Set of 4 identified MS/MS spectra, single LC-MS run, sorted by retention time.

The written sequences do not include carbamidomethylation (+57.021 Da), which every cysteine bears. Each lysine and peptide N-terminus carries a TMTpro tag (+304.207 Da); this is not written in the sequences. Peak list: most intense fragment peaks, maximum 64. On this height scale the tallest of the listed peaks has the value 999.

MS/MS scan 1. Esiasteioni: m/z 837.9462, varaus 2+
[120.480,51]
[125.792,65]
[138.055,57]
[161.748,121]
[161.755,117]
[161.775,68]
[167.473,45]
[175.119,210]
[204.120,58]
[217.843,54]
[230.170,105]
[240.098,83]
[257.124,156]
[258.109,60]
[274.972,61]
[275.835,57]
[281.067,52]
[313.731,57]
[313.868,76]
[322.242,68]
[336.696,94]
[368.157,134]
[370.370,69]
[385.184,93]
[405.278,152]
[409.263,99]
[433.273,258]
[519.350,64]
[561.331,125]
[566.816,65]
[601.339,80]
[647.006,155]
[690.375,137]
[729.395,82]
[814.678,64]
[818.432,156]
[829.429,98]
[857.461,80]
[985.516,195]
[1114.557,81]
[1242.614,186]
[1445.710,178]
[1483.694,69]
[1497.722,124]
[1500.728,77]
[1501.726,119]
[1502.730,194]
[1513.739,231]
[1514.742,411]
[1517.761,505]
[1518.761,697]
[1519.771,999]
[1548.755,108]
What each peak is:
- 175.12: y1
- 601.34: y5
- 729.40: y6
- 857.46: y7
- 985.52: y8
- 1114.56: y9
- 1242.61: y10
- 433.27: b1
- 561.33: b2
- 690.38: b3
- 818.43: b4
- 405.28: a1
- 829.43: parent-17(2+)
- 385.18: internal QQQ
Sequences that fit:
1. QQEQQQQQVAR - 99%
Mods: only the fixed ones; Chemical formula: C62[13C]7H116N22[15N]2O24; Theoretical neutral mass: 1673.8770 Da; Matched intensity: 25%; Bonds covered: 7 of 10; From protein: Golgi integral membrane protein 4 (GOLIM4, O00461); Order taken from the database: Q7-A10

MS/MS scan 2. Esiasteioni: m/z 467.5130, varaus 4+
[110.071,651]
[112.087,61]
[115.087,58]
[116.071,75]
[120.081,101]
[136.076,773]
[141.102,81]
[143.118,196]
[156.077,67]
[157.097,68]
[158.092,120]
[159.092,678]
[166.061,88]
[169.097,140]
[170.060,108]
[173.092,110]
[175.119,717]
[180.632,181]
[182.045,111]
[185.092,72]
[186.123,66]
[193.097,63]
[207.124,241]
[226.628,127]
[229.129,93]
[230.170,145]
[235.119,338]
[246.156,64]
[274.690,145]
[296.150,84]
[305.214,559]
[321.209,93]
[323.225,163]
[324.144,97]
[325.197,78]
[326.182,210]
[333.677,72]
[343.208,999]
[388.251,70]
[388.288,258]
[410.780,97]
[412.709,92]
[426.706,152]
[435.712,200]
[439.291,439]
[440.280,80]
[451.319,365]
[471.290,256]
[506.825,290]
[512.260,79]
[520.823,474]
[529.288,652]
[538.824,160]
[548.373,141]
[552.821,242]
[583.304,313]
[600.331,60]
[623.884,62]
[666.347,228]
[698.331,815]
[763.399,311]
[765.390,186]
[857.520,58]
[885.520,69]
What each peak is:
- 175.12: y1
- 246.16: y2
- 343.21: y3
- 529.29: y4
- 666.35: y5
- 333.68: y5(2+)
- 763.40: y6
- 471.29: b3(2+)
- 552.82: b4(2+)
- 158.09: y1-17
- 229.13: y2-17
- 325.20: y3-18
- 326.18: y3-17
- 512.26: y4-17
- 141.10: internal PA-28
- 169.10: internal PA
- 207.12: internal PH-28
- 235.12: internal PH
- 296.15: internal HW-28
- 324.14: internal HW
- 110.07: Imm-H
- 112.09: Imm-R-17
- 136.08: Imm-Y
- 159.09: Imm-W
- 305.21: tag ion
Sequences that fit:
1. M[Oxidation]KGYPHWPAR - 99%
Mods: oxidation on M1; Chemical formula: C74[13C]14H133N19[15N]4O19S; Theoretical neutral mass: 1866.0220 Da; Matched intensity: 55%; Bonds covered: 7 of 9; Order taken from the database: M1-G3

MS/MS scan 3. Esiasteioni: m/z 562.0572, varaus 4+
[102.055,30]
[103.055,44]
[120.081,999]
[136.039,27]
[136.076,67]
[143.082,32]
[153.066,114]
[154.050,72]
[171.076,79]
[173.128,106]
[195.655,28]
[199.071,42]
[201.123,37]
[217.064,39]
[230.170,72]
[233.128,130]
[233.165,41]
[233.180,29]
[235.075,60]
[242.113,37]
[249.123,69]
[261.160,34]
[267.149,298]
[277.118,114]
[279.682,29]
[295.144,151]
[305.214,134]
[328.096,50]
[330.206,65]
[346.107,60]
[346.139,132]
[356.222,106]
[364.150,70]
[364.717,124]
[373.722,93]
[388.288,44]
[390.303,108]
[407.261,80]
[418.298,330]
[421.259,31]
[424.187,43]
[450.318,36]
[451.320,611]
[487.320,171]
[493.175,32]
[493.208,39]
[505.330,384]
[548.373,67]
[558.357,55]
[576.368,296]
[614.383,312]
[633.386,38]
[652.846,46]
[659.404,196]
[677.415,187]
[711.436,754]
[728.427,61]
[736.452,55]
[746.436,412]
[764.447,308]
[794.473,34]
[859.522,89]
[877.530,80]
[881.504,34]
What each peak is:
- 451.32: y1
- 614.38: y2
- 711.44: y3
- 356.22: y3(2+)
- 418.30: b1
- 505.33: b2
- 576.37: b3
- 677.42: b4
- 764.45: b5
- 877.53: b6
- 794.47: y4-64
- 881.50: y5-64
- 487.32: b2-18
- 558.36: b3-18
- 659.40: b4-18
- 746.44: b5-18
- 859.52: b6-18
- 390.30: a1
- 548.37: a3
- 736.45: a5
- 173.13: internal SI-28
- 201.12: internal SI
- 217.06: internal SM[Oxidation]-18
- 233.17: internal IF-28
- 235.08: internal SM[Oxidation]
- 249.12: internal FE-28
- 261.16: internal IF
- 267.15: internal FF-28
- 277.12: internal FE
- 295.14: internal FF
- 346.14: internal FES-18
- 364.15: internal FES
- 424.19: internal FFE
- 102.06: Imm-E
- 120.08: Imm-F
- 136.08: Imm-Y
- 305.21: tag ion
Sequences that fit:
1. ISATSIFFESM[Oxidation]PYK - 99%
Mods: oxidation on M11; Chemical formula: C92[13C]14H163N17[15N]4O29S; Theoretical neutral mass: 2244.1997 Da; Matched intensity: 82%; Bonds covered: 9 of 13; Order taken from the database: F7-M11

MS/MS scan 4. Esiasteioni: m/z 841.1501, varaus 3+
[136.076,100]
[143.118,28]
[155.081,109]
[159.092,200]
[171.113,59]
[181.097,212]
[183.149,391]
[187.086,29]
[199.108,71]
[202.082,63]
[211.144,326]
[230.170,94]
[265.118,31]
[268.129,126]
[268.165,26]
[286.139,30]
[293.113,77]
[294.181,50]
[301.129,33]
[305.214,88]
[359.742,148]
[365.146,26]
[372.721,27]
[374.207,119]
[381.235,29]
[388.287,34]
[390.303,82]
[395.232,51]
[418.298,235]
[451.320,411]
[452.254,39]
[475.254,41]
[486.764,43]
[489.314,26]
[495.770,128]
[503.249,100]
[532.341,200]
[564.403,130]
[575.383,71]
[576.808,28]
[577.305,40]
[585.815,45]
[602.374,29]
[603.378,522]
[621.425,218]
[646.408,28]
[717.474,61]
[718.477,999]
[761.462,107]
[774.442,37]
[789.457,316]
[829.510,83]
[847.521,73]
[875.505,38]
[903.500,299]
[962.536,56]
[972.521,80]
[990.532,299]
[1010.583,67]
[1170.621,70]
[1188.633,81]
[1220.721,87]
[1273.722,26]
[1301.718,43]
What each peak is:
- 451.32: y1
- 564.40: y2
- 621.43: y3
- 718.48: y4
- 359.74: y4(2+)
- 847.52: y5
- 1010.58: y6
- 1220.72: y8
- 418.30: b1
- 532.34: b2
- 603.38: b3
- 789.46: b4
- 903.50: b5
- 990.53: b6
- 1188.63: b8
- 1301.72: b9
- 829.51: y5-18
- 972.52: b6-18
- 1170.62: b8-18
- 390.30: a1
- 575.38: a3
- 761.46: a4
- 875.51: a5
- 962.54: a6
- 1273.72: a9
- 143.12: internal GL-28
- 155.08: internal PG
- 171.11: internal GL
- 181.10: internal PT-18
- 183.15: internal LP-28
- 199.11: internal PT
- 202.08: internal NS
- 211.14: internal LP
- 265.12: internal YE-28
- 268.13: internal SPT-18
- 268.17: internal PGL
- 286.14: internal SPT
- 293.11: internal YE
- 301.13: internal WN
- 374.21: internal PIY
- 503.25: internal PIYE
- 136.08: Imm-Y
- 159.09: Imm-W
- 305.21: tag ion
Sequences that fit:
1. INAWNSPTLPIYEPGLK - 99%
Mods: only the fixed ones; Chemical formula: C106[13C]14H187N23[15N]4O31; Theoretical neutral mass: 2520.4237 Da; Matched intensity: 89%; Bonds covered: 14 of 16; From protein: UDP-glucose 6-dehydrogenase (UGDH, O60701); Order taken from the database: P7-T8, P10-I11

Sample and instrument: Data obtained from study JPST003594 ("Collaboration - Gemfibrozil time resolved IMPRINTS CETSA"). Species sampled: Homo sapiens. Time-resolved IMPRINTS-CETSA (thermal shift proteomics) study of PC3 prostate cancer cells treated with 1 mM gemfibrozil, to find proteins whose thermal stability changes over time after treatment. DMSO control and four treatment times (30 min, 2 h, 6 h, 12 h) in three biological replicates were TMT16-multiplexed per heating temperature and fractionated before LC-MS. Experimental condition: strain: PC3; fraction: 18. The digesting enzyme was trypsin. Instrument and fragmentation method: Q Exactive, HCD.